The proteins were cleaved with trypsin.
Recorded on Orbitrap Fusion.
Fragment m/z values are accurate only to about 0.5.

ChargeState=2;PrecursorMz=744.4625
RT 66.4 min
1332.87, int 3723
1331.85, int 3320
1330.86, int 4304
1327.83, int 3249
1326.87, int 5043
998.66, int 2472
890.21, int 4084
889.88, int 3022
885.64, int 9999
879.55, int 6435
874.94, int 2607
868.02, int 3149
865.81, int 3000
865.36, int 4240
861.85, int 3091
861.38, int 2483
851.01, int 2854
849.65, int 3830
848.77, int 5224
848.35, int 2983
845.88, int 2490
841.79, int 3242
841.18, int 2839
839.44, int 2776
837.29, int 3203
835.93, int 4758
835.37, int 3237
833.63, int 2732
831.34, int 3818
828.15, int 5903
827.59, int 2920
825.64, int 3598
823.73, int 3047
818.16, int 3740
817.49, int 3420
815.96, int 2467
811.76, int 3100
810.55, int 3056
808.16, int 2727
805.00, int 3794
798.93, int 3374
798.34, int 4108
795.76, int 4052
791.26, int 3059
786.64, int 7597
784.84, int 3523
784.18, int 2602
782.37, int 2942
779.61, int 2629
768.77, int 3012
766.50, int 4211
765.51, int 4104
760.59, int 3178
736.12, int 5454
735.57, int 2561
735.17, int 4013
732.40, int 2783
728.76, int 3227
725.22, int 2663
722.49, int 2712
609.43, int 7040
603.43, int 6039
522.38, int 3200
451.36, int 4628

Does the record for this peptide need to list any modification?
Yes. The peptide carries the following: a TMTpro tag on the N-terminus and a TMTpro tag on K8.

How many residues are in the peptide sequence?
Length: 8 residues.

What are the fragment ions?
y1 451.36; y2 522.38; y3 609.43; y4 722.49; y5 885.64; y6 998.66; b3 603.43; b4 766.50; b5 879.55; prec-H2O^2 735.57

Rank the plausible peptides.
[TMTpro]-NAIYLSAK[TMTpro]
ID confidence: 99%